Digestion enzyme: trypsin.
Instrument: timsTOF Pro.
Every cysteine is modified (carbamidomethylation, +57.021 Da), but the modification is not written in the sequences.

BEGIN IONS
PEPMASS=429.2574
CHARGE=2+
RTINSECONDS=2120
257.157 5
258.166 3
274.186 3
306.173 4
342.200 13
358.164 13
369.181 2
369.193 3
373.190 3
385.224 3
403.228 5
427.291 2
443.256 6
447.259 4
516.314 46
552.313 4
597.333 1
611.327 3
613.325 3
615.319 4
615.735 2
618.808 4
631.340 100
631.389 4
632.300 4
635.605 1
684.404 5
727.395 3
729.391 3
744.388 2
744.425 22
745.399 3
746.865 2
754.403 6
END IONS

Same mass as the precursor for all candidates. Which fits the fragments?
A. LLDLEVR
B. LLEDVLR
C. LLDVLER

A
Matches among the b and y ions: 6 for A, 2 for B and 4 for C.

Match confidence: very high, 99%
Peak labels: y2-NH3 = 257.157, y2 = 274.186, b3 = 342.200, y3 = 403.228, y4 = 516.314, y5-H2O = 613.325, y5 = 631.340, y6-NH3 = 727.395, y6 = 744.425